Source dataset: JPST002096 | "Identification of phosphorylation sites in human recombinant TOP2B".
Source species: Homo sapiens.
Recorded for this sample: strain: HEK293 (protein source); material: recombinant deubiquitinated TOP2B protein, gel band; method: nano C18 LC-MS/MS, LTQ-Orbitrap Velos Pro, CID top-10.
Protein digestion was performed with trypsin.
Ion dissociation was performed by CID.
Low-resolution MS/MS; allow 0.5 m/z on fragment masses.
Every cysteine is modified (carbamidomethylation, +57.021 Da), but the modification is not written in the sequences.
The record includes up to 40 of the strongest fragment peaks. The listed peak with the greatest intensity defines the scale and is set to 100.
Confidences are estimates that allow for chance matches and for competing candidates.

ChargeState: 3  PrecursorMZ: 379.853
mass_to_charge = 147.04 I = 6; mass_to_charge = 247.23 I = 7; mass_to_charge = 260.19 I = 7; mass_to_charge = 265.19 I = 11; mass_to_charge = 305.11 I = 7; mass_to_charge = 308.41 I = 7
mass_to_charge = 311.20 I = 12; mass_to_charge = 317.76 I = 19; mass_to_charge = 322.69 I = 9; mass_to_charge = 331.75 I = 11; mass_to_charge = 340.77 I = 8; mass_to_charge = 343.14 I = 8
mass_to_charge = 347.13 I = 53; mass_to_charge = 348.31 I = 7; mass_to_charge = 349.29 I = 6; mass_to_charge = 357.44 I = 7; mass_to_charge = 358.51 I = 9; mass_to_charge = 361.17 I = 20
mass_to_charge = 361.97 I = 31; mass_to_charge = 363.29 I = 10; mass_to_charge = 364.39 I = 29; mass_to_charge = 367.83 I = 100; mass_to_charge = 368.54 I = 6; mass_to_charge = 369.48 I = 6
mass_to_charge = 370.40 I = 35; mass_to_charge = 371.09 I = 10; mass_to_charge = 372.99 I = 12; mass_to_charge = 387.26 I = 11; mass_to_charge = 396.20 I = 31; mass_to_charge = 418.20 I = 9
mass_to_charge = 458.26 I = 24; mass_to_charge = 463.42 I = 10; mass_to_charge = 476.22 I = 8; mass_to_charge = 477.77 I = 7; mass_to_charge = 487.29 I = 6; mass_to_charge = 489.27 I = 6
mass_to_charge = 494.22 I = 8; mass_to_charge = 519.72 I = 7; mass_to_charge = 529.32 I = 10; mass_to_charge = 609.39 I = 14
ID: KSYDDAE(-h2o)SLK
Conf.: fairly confident
Modified residues: dehydration on E7
Formula: C49H76N12O19
Bonds covered: 6 of 9
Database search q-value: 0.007
Source protein: DNA topoisomerase 2-beta (TOP2B, Q02880)
Protein positions: 541-550
Observed mass: 1136.537 Da
Annotated peaks:
mass_to_charge = 147.04 I = 6 ion = y1; mass_to_charge = 247.23 I = 7 ion = unknown; mass_to_charge = 260.19 I = 7 ion = y2; mass_to_charge = 265.19 I = 11 ion = y5++; mass_to_charge = 305.11 I = 7 ion = b5++; mass_to_charge = 308.41 I = 7 ion = unknown
mass_to_charge = 311.20 I = 12 ion = unknown; mass_to_charge = 317.76 I = 19 ion = unknown; mass_to_charge = 322.69 I = 9 ion = y6++; mass_to_charge = 331.75 I = 11 ion = b6-H2O++; mass_to_charge = 340.77 I = 8 ion = b6++; mass_to_charge = 343.14 I = 8 ion = unknown
mass_to_charge = 347.13 I = 53 ion = y3; mass_to_charge = 348.31 I = 7 ion = unknown; mass_to_charge = 349.29 I = 6 ion = unknown; mass_to_charge = 357.44 I = 7 ion = unknown; mass_to_charge = 358.51 I = 9 ion = unknown; mass_to_charge = 361.17 I = 20 ion = b3-H2O
mass_to_charge = 361.97 I = 31 ion = unknown; mass_to_charge = 363.29 I = 10 ion = unknown; mass_to_charge = 364.39 I = 29 ion = unknown; mass_to_charge = 367.83 I = 100 ion = unknown; mass_to_charge = 368.54 I = 6 ion = unknown; mass_to_charge = 369.48 I = 6 ion = unknown
mass_to_charge = 370.40 I = 35 ion = unknown; mass_to_charge = 371.09 I = 10 ion = unknown; mass_to_charge = 372.99 I = 12 ion = unknown; mass_to_charge = 387.26 I = 11 ion = b7-H2O++; mass_to_charge = 396.20 I = 31 ion = b7++; mass_to_charge = 418.20 I = 9 ion = unknown
mass_to_charge = 458.26 I = 24 ion = y4; mass_to_charge = 463.42 I = 10 ion = unknown; mass_to_charge = 476.22 I = 8 ion = b4-H2O; mass_to_charge = 477.77 I = 7 ion = unknown; mass_to_charge = 487.29 I = 6 ion = b9-H2O++; mass_to_charge = 489.27 I = 6 ion = unknown
mass_to_charge = 494.22 I = 8 ion = b4; mass_to_charge = 519.72 I = 7 ion = unknown; mass_to_charge = 529.32 I = 10 ion = y5; mass_to_charge = 609.39 I = 14 ion = b5